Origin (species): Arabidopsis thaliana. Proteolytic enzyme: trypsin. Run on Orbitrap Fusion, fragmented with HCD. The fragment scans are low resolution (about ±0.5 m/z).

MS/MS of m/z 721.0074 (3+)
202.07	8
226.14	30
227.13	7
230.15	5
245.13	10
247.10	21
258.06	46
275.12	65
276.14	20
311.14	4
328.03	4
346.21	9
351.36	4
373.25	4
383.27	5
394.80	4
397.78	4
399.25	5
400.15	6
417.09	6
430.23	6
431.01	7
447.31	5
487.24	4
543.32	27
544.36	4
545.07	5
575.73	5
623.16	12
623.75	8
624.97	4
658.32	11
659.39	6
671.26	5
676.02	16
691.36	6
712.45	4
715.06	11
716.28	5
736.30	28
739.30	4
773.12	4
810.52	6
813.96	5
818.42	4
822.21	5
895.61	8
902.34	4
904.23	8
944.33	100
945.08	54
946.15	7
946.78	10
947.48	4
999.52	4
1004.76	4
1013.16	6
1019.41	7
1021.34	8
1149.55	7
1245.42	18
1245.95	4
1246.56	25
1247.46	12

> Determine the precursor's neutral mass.
Evaluating 3 × (m/z − 1.00728) gives 2160.000 Da.

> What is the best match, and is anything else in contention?
HHPFTAPKPEDMDDLPSAR
Chance of being right: 0.99

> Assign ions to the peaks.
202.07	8 ?
226.14	30 ?
227.13	7 ?
230.15	5 ?
245.13	10 ?
247.10	21 a2+
258.06	46 ?
275.12	65 b2+
276.14	20 ?
311.14	4 ?
328.03	4 ?
346.21	9 b6++
351.36	4 ?
373.25	4 ?
383.27	5 ?
394.80	4 b7++
397.78	4 ?
399.25	5 ?
400.15	6 ?
417.09	6 ?
430.23	6 y4+
431.01	7 ?
447.31	5 ?
487.24	4 ?
543.32	27 y5+
544.36	4 y5+ 13C
545.07	5 ?
575.73	5 ?
623.16	12 y11++
623.75	8 ?
624.97	4 ?
658.32	11 y6+
659.39	6 y6+ 13C
671.26	5 ?
676.02	16 ?
691.36	6 b6+
712.45	4 ?
715.06	11 prec-H2O+++
716.28	5 ?
736.30	28 y13++
739.30	4 ?
773.12	4 ?
810.52	6 ?
813.96	5 ?
818.42	4 ?
822.21	5 ?
895.61	8 y16++
902.34	4 ?
904.23	8 ?
944.33	100 y17++
945.08	54 ?
946.15	7 ?
946.78	10 ?
947.48	4 ?
999.52	4 ?
1004.76	4 ?
1013.16	6 ?
1019.41	7 y9+
1021.34	8 ?
1149.55	7 ?
1245.42	18 y11+
1245.95	4 ?
1246.56	25 ?
1247.46	12 ?

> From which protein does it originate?
Aspartate--tRNA ligase, chloroplastic/mitochondrial (At4g33760, F4JJT9), residues 532 to 550; it is shared, with other genes numbering 3.